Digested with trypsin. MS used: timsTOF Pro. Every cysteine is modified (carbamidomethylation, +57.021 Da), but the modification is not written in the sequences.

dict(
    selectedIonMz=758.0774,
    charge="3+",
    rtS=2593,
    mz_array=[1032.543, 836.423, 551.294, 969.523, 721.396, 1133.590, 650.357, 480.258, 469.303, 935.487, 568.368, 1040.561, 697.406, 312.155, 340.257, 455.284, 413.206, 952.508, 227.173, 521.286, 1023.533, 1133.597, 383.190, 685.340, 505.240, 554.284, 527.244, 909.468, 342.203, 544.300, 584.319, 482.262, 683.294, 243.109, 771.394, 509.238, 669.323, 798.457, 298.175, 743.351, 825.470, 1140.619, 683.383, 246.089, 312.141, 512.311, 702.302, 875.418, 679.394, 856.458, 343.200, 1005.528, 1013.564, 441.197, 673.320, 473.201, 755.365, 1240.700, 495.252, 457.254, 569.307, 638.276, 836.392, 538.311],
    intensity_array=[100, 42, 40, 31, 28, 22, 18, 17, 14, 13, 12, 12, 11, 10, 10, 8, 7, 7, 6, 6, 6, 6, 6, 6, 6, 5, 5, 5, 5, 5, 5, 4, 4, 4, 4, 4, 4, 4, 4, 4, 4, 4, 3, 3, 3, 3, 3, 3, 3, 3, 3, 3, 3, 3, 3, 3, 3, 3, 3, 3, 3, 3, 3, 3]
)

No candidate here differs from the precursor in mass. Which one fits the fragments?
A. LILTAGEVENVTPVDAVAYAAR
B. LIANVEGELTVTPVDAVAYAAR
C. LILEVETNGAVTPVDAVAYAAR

C, peptide LILEVETNGAVTPVDAVAYAAR. Matched b and y ions per candidate: 13 for A, 12 for B and 18 for C.

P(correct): 99%
Ion assignments:
ion	m/z
y4	480.258
y5	551.294
y6	650.357
y7	721.396
y8	836.423
y9	935.487
y10	1032.543
y11	1133.597
y20^2+	1023.533
b2	227.173
b3	340.257
b4	469.303
b5	568.368
b6	697.406
b7	798.457
b9	969.523
b10	1040.561
b12	1240.700
b6-18	679.394
b9-17	952.508
int. NGA	243.109
int. VTP	298.175
int. PVD	312.155
int. LEV	342.203
int. PVDA	383.190
int. ILEV	455.284
int. PVDAV	482.262